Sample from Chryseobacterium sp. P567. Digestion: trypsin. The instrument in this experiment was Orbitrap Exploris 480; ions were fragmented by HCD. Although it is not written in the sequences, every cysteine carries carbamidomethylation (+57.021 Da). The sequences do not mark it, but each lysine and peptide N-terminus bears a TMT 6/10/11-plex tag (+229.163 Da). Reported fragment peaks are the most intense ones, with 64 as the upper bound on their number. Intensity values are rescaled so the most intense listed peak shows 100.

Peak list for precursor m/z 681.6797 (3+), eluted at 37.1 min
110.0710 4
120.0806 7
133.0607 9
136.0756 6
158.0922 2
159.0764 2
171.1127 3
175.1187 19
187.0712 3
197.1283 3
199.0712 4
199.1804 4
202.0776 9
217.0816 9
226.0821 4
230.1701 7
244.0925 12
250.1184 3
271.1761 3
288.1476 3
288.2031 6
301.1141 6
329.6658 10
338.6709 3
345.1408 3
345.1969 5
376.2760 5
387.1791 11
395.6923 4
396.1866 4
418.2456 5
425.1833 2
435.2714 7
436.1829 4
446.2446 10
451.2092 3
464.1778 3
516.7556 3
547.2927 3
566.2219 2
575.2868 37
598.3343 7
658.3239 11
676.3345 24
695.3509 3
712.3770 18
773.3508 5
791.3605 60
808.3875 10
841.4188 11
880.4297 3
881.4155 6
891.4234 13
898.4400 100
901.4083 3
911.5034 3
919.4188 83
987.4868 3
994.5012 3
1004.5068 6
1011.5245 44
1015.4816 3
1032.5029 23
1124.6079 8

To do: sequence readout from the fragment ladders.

The precursor sits at m/z 681.6797 with charge 3+, so the neutral mass is 2042.017 Da.

Starting from water plus a proton (19.018), the y series reads from the C-terminus:
y1 175.1187: +156.1009 = R
y2 288.2031: +113.0844 = L/I
y3 435.2714: +147.0683 = F
y4 598.3343: +163.0629 = Y
y5 712.3770: +114.0427 = N
y6 841.4188: +129.0418 = E
y7 898.4400: +57.0212 = G
y8 1011.5245: +113.0845 = L/I
y9 1124.6079: +113.0834 = L/I
Last y -> MH+ (whole peptide): 918.42 = an unassigned stretch

b ladder as read from the N-terminus, with a proton (1.007) as the base:
b1 345.1969: +344.1896 = D with the terminal +229.16
b2 446.2446: +101.0477 = T
b3 575.2868: +129.0422 = E
b4 676.3345: +101.0477 = T
b5 791.3605: +115.0260 = D
b6 919.4188: +128.0583 = Q
b7 1032.5029: +113.0841 = L/I

The matched peptide reads DTETDQLIGENYFLR and has a calculated mass of 2042.016 Da. The masses do not tell L from I, so that choice is not read from the ladders.

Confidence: 0.99
Peaks accounted for:
- imm. F, 120.0806
- imm. Y, 136.0756
- y1-NH3, 158.0922
- internal-GE-CO, 159.0764
- internal-IG, 171.1127
- y1, 175.1187
- internal-GE, 187.0712
- internal-TD-H2O, 199.0712
- internal-TD, 217.0816
- cleaved tag, 230.1701
- internal-DQ, 244.0925
- y2-NH3, 271.1761
- y2, 288.2031
- internal-GEN, 301.1141
- internal-TDQ, 345.1408
- b1, 345.1969
- a2, 418.2456
- internal-NYF, 425.1833
- y3, 435.2714
- b2, 446.2446
- internal-GENY, 464.1778
- a3, 547.2927
- b3, 575.2868
- y4, 598.3343
- b4-H2O, 658.3239
- b4, 676.3345
- y5-NH3, 695.3509
- y5, 712.3770
- b5-H2O, 773.3508
- b5, 791.3605
- y6, 841.4188
- y7-H2O, 880.4297
- y7-NH3, 881.4155
- a6, 891.4234
- y7, 898.4400
- b6-H2O, 901.4083
- b6, 919.4188
- y8-NH3, 994.5012
- a7, 1004.5068
- y8, 1011.5245
- b7-NH3, 1015.4816
- b7, 1032.5029
- y9, 1124.6079